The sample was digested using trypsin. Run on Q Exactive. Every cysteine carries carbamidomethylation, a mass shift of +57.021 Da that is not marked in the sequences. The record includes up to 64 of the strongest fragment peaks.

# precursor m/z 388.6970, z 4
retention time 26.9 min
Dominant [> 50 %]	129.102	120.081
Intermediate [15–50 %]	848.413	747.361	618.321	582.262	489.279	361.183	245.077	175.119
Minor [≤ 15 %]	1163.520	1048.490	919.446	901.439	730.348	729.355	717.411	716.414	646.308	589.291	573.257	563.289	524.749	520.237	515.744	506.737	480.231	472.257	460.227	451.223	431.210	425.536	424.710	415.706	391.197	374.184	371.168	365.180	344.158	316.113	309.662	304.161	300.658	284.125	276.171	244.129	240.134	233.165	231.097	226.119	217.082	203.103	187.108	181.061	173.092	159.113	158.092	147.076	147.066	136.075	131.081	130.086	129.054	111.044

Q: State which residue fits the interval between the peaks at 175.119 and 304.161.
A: gap=129.042; residue=glutamate (E); residue mass=129.043

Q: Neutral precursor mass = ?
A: 1550.759 Da; that is (m/z − 1.00728) times 4.

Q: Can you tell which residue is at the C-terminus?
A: It is arginine (R).

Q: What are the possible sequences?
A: LFKDEATEEKGER
Confidence: 99%

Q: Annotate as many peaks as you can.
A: y1 = 175.12; y2 = 304.16; y3 = 361.18; y4 = 489.28; y5 = 618.32; y5²⁺ = 309.66; y6 = 747.36; y6²⁺ = 374.18; y7 = 848.41; y7²⁺ = 424.71; y8 = 919.45; y8²⁺ = 460.23; y9 = 1048.49; y9²⁺ = 524.75; y10 = 1163.52; y10²⁺ = 582.26; y11²⁺ = 646.31; y11³⁺ = 431.21; y12³⁺ = 480.23; y1-NH3 = 158.09; y3-NH3 = 344.16; y5-H2O²⁺ = 300.66; y6-H2O = 729.36; y6-H2O²⁺ = 365.18; y7-H2O²⁺ = 415.71; y8-H2O = 901.44; y8-H2O²⁺ = 451.22; y9-H2O²⁺ = 515.74; y10-H2O²⁺ = 573.26; b4-NH3²⁺ = 244.13; a2 = 233.17; int AT = 173.09; int TE-CO = 203.10; int DE-CO = 217.08; int TE = 231.10; int DE = 245.08; int FK = 276.17; int DEA = 316.11; int FKD = 391.20; int FKDE = 520.24; Imm-F = 120.08

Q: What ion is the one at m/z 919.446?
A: Ion: y8. m/z: 919.446. Corresponds to the last 8 residues (ATEEKGER), charge 1+.

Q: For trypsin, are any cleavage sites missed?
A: The sequence shows 2: after K3 and K10.